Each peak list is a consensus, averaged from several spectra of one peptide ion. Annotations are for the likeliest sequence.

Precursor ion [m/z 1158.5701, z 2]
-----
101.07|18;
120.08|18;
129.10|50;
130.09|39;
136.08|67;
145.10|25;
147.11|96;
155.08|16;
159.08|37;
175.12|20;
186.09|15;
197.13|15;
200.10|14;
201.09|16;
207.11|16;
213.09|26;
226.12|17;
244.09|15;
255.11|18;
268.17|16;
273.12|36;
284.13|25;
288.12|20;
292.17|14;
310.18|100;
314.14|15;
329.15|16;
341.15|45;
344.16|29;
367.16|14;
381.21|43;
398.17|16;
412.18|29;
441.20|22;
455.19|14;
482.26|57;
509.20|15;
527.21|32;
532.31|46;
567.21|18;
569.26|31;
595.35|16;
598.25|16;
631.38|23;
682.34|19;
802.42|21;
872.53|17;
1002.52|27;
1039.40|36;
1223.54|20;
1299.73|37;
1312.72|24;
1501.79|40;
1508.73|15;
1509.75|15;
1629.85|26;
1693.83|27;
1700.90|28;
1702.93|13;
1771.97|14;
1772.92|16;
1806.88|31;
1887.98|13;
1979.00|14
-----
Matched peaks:
101.07,Imm-Q
129.10,y1-H2O+
130.09,y1-NH3+
136.08,Imm-Y
147.11,y1+
159.08,a2+
186.09,int GGA
200.10,int AQ
201.09,int EA
288.12,int TAD
292.17,y2-H2O+
310.18,y2+
329.15,int ADAA
341.15,b4-H2O+
381.21,y3+
412.18,b5-H2O+
482.26,y4+
527.21,b6-H2O+
595.35,y5+
598.25,b7-H2O+
1039.40,b11+
1501.79,y15+
1629.85,y16+
1700.90,y17+
Best hit: GEATADAAQSDALLSLGGAITAYK + a sodium ion in place of a proton (+21.982 Da) (site open) - highly likely, 90%
Protein: Iron uptake system component EfeO (efeO, P0AB24)
Position in protein: 117-140

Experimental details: Sample origin: Escherichia coli. Acquired with HCD fragmentation.